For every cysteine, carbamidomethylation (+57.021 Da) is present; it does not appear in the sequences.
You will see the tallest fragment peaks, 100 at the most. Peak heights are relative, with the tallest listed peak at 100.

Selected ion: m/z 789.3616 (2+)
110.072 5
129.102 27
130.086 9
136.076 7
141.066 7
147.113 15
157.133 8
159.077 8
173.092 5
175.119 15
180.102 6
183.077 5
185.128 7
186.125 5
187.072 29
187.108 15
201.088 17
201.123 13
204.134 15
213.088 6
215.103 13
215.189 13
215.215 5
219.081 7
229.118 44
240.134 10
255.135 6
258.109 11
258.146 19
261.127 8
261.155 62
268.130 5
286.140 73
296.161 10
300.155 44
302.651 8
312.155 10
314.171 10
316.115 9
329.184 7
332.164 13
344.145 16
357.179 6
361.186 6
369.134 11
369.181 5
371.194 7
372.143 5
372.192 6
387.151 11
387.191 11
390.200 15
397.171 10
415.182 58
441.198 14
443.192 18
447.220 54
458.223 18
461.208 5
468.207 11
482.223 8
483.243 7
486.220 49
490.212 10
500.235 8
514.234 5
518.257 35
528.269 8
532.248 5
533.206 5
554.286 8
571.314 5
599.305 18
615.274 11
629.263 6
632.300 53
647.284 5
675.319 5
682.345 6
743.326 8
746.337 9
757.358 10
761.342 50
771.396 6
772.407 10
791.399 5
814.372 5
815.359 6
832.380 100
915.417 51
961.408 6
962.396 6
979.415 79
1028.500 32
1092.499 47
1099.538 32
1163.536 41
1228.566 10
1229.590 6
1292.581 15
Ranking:
1) ADVEALM[+15.9949]AENAGEGGK (0.99)
Mods: oxidation on M7
Molecular formula: C63H104N18O27S
Monoisotopic mass: 1576.7039 Da
Precursor mass error: +3.0 ppm
Bonds covered: 14 of 15
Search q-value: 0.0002
Observed mass: 1576.709 Da
Fragment annotation:
129.102  y1-18
130.086  y1-17
147.113  y1
157.133  internal AL-28
159.077  a2
173.092  internal EA-28
183.077  internal EA-18
185.128  internal AL
186.125  y2-18
187.072  b2
187.108  y2-17
201.088  internal EA
201.123  internal VE-28
204.134  y2
215.103  internal DV
219.081  internal M[+15.9949]A
229.118  internal VE
258.109  internal AGE
258.146  a3
261.127  internal LM[+15.9949]
261.155  y3
268.130  b3-18
286.140  b3
296.161  internal EAL-18
300.155  internal VEA
314.171  internal EAL
332.164  internal ALM[+15.9949]
344.145  internal DVE
372.192  y4-18
387.191  a4
390.200  y4
397.171  b4-18
415.182  b4
447.220  y5
458.223  a5
461.208  internal EALM[+15.9949]
468.207  b5-18
486.220  b5
490.212  y10^2+
518.257  y6
599.305  b6
615.274  y7-17
632.300  y7
682.345  b7-64
743.326  y8-18
746.337  b7
757.358  prec-64^2+
761.342  y8
814.372  y9-18
815.359  y9-17
832.380  y9
915.417  y10-64
961.408  y10-18
962.396  y10-17
979.415  y10
1028.500  y11-64
1092.499  y11
1099.538  y12-64
1163.536  y12
1292.581  y13

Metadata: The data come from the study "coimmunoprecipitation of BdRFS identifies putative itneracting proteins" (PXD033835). Sample: Brachypodium distachyon. Conditions of this sample: material: leaf; health: healthy; extract: co-immunoprecipitation eluate, in-gel trypsin digest. Enzymatic digestion was performed using trypsin. Mass spectrometer Q Exactive HF, fragmentation HCD.